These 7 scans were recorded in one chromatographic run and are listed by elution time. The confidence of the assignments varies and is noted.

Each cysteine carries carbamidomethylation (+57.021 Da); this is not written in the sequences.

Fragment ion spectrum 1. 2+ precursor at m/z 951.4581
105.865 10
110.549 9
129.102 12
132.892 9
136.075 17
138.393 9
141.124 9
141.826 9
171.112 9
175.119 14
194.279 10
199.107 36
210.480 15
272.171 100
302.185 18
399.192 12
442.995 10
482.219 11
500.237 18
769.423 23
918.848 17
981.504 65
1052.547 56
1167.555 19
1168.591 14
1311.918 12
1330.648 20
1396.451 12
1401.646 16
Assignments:
  136.08 immonium Y
  171.11 a2
  175.12 y1
  199.11 b2
  482.22 b5-H2O
  500.24 b5
  769.42 y7
  981.50 y9
  1052.55 y10
  1167.56 y11
  1330.65 y12
Call: TPTEAAYDAPDSHISVAR isolated at M+1, probability 90%
PTMs: none
Bond coverage: 8 of 17
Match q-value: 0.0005
Order taken from the database: T1-P2, T3-A5, P10-D11, S12-A17

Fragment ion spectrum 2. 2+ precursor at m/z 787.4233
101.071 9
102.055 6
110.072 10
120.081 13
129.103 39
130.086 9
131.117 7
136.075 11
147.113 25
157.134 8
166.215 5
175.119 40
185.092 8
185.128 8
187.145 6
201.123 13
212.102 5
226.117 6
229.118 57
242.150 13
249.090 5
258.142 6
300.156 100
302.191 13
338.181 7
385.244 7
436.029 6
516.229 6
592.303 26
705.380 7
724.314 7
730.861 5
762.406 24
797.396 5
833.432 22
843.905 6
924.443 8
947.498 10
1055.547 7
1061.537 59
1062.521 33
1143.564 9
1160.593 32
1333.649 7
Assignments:
  101.07 immonium Q
  157.13 internal-AL-CO
  175.12 y1
  185.13 internal-AL
  201.12 a2
  229.12 b2
  242.15 internal-AGI
  258.14 internal-GIS
  300.16 b3
  592.30 y5
  705.38 y6
  762.41 y7
  833.43 y8
  947.50 y9
  1061.54 y10
  1143.56 y11-NH3
  1160.59 y11
Call: IDALVNNAGISQTTR isolated at M+1, probability 99%
PTMs: none
Bond coverage: 10 of 14
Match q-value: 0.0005
Order taken from the database: I1-D2, S11-T14

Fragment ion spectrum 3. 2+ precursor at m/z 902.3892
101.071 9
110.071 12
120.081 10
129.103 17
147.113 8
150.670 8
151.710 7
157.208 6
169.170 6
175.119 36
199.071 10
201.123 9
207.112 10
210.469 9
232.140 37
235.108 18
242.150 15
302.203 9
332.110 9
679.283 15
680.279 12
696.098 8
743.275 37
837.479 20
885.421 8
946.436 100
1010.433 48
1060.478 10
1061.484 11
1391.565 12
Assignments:
  120.08 immonium F
  175.12 y1
  207.11 a2
  235.11 b2
  679.28 b6
  743.28 y6
  946.44 y9-CH4SO
  1010.43 y9
  1060.48 b10
  1061.48 b10 M+1
Call: FSIDDTNPAVSM[Oxidation]SCSR isolated at M+1, probability 80%

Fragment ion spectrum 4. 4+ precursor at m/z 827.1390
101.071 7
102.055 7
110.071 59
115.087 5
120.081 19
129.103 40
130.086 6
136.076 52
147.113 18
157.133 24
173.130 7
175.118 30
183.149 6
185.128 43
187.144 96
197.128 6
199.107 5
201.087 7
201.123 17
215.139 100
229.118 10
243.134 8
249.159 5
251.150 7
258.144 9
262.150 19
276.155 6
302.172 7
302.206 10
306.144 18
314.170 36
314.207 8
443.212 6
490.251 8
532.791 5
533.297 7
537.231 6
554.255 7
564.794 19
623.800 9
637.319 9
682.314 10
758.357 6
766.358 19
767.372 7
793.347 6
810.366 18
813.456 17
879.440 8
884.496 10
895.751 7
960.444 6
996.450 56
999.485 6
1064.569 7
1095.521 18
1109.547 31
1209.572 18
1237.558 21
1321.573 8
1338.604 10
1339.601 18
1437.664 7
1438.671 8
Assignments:
  101.07 immonium Q
  102.06 immonium E
  110.07 immonium H
  136.08 immonium Y
  157.13 a2
  175.12 y1
  185.13 b2
  262.15 y2
  314.17 b3
  443.21 internal-AEIE
  537.23 y4-NH3
  554.26 y4
  623.80 y9^2
  682.31 y5
  793.35 y6-NH3
  810.37 y6
  996.45 y7
  1237.56 y19^2
Call: IAEIEM[Oxidation]KPEDERTEEEIHLWQQYESR isolated at M+1, probability 90%
PTMs: oxidation on M6
Bond coverage: 10 of 25
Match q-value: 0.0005
Order taken from the database: I1-A2, I4-K7, P8-I17, H18-L19, Y23-E24

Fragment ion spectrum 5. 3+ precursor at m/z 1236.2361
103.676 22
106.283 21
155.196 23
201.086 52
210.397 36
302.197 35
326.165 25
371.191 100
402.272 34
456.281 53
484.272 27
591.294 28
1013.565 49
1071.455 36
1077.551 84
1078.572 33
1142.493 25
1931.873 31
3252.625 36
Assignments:
  201.09 b2
  371.19 b4
  402.27 y4
  456.28 a5
  484.27 b5
  1077.55 y11
Call: AELGLPDATAKDDDAAAGQEDEDETVGGSVM[Oxidation]DLAALK isolated at M+2, probability 55%

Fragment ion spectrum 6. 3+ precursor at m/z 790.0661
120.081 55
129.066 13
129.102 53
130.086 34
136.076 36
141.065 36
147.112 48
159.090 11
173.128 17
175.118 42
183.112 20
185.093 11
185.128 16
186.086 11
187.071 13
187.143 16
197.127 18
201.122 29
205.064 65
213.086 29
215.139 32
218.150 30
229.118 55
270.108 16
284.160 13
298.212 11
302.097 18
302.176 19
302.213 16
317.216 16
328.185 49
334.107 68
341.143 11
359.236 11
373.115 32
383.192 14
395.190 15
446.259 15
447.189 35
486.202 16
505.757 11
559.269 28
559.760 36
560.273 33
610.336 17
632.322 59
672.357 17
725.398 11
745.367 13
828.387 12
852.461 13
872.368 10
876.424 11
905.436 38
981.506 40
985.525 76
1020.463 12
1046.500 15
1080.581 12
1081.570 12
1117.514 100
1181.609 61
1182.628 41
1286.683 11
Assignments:
  175.12 y1
  201.12 a2
  229.12 b2
  328.19 b3
  359.24 y3
  610.34 y5
  852.46 y7
  981.51 y8
  1080.58 y9
  1181.61 y10
Call: LDVLDSNGDGTVTVEEIHNALR isolated at M+1, probability 85%
PTMs: none
Bond coverage: 9 of 21
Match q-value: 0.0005
Order taken from the database: L1-D2, L4-V12, E16-I17, H18-N19, A20-L21

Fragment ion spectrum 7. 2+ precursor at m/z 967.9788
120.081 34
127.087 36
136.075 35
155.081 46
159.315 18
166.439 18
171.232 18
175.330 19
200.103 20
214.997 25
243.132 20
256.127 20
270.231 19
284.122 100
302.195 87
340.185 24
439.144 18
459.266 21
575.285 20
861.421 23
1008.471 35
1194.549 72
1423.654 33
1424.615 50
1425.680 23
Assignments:
  120.08 immonium F
  127.09 a2
  155.08 b2
  243.13 internal-EL
  256.13 a3
  284.12 b3
  340.19 internal-PEL
  459.27 y4
  1008.47 y9
  1194.55 y10
  1423.65 y12
Call: GPELLTQWFGESEANVR isolated at M+2, probability 90%
PTMs: none
Bond coverage: 6 of 16
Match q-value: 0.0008
Order taken from the database: G1-P2, T6-Q7, F9-E13, A14-R17

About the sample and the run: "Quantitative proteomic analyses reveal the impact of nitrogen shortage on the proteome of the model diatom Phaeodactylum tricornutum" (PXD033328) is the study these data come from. Sample organism: Phaeodactylum tricornutum. The sample: strain: Pt1 CCMP2561; material: cells; time: 7 days. The digestion used trypsin. Fragmentation was carried out by HCD, with Q Exactive HF as the instrument.